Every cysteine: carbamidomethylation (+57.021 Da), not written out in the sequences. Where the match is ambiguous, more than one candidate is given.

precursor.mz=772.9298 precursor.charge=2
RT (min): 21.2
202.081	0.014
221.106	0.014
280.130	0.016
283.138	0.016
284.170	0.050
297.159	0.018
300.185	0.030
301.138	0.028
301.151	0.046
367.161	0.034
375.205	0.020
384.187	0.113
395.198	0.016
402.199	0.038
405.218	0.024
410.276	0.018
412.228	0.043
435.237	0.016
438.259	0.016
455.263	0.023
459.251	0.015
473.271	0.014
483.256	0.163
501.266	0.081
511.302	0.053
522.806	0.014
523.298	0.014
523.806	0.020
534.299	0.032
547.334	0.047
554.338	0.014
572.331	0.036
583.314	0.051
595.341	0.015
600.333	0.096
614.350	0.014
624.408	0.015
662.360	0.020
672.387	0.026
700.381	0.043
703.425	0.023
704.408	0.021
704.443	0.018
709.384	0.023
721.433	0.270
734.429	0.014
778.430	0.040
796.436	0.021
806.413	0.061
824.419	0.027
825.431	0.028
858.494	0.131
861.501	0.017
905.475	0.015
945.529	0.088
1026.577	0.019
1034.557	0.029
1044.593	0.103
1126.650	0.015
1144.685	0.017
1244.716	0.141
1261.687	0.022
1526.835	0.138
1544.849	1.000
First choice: SNVTVVSHPLVQHK - 0.99
Calculated mass: 1543.8471 Da
Mass error: -1.3 ppm
Explained intensity: 77%
Bond coverage: 10 of 13
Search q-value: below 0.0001
Protein match: Uracil phosphoribosyltransferase (upp, B8GYP3)
Location: 2-15
Species: Caulobacter vibrioides
Measured neutral mass: 1543.845 Da
Residues whose order the peaks leave open: S1-N2, P9-L10, H13-K14
Peak identities: 202.081: b2; 283.138: b3-H2O; 284.170: y2; 301.151: b3; 384.187: b4-H2O; 395.198: y3-NH3; 402.199: b4; 412.228: y3; 435.237: SHPL internal; 473.271: y8^2; 483.256: b5-H2O; 501.266: b5; 511.302: y4; 522.806: y9^2; 572.331: y10^2; 583.314: b6-NH3; 600.333: b6; 614.350: y11-NH3^2; 672.387: y12^2; 704.408: y6-NH3; 721.433: y6; 806.413: b8-H2O; 824.419: b8; 858.494: y7; 945.529: y8; 1026.577: y9-H2O; 1034.557: b10; 1044.593: y9; 1126.650: y10-NH3; 1244.716: y11; 1261.687: b12; 1544.849: precursor

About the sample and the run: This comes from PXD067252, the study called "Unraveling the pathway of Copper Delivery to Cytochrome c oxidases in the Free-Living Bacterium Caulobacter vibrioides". The sample was sourced from Caulobacter vibrioides NA1000. Experimental condition: strain: NA1000; material: whole cells. Proteins were subjected to digestion with trypsin. Instrument for these spectra: timsTOF Pro.